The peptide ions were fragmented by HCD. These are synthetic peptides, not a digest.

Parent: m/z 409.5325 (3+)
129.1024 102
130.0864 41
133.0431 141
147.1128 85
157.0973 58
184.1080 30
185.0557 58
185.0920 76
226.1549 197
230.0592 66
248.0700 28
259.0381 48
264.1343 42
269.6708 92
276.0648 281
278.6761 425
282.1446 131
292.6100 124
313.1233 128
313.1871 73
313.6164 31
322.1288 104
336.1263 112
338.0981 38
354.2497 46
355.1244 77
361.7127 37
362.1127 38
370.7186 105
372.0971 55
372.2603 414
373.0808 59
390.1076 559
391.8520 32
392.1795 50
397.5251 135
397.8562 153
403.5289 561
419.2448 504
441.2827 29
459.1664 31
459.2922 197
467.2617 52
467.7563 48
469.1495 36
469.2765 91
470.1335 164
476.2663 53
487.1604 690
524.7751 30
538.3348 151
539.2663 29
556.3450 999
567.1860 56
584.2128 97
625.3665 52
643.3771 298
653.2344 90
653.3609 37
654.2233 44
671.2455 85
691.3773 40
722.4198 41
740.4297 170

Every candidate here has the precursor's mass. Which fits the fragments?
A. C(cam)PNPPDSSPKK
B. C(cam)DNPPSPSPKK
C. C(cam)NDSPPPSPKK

Answer: B (C(cam)DNPPSPSPKK).

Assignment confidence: confident
Matched peaks:
129.1024 → y1-H2O
130.0864 → y1-NH3
133.0431 → a1
147.1128 → y1
157.0973 → int PS-CO
185.0920 → int PS
226.1549 → int PK
248.0700 → a2
264.1343 → int PPS-H2O
269.6708 → y5-H2O 2+
276.0648 → b2
278.6761 → y5 2+
282.1446 → int PPS
313.1871 → y6-H2O 2+
354.2497 → y3-H2O
361.7127 → y7-H2O 2+
362.1127 → a3
370.7186 → y7 2+
372.0971 → b3-H2O
372.2603 → y3
373.0808 → b3-NH3
390.1076 → b3
403.5289 → precursor-H2O 3+
419.2448 → y8 2+
441.2827 → y4-H2O
459.1664 → a4
459.2922 → y4
467.2617 → y9-H2O 2+
467.7563 → y9-NH3 2+
469.1495 → b4-H2O
470.1335 → b4-NH3
476.2663 → y9 2+
487.1604 → b4
524.7751 → y10-H2O 2+
538.3348 → y5-H2O
556.3450 → y5
567.1860 → b5-NH3
584.2128 → b5
625.3665 → y6-H2O
643.3771 → y6
653.2344 → b6-H2O
654.2233 → b6-NH3
671.2455 → b6
722.4198 → y7-H2O
740.4297 → y7